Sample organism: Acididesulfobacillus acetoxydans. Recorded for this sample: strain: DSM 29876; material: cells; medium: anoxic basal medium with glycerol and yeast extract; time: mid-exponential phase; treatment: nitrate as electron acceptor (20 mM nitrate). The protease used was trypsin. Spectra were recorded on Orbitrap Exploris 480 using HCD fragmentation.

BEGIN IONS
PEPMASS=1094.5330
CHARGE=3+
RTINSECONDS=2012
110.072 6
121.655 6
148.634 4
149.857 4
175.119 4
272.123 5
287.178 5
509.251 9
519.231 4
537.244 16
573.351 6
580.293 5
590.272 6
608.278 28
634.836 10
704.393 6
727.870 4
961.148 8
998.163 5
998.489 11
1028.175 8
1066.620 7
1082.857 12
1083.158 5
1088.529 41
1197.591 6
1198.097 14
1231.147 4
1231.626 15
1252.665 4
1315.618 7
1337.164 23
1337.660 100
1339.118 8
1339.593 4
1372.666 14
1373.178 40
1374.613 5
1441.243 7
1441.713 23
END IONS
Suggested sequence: EAAQHAPDLEYSWLN(+0.98)TWPTTPSPDLRER
Posterior probability: 70%
Lower-ranked matches: other - 30%
Assignments: 110.07 -> imm. H | 175.12 -> y1 | 272.12 -> b3 | 287.18 -> y4++ | 509.25 -> a5 | 519.23 -> b5-H2O | 537.24 -> b5 | 573.35 -> y4 | 590.27 -> b6-H2O | 608.28 -> b6 | 634.84 -> y11++ | 727.87 -> y12++ | 1088.53 -> prec-H2O+++ | 1231.63 -> y20++ | 1337.66 -> y22++ | 1373.18 -> y23++ | 1441.71 -> y24++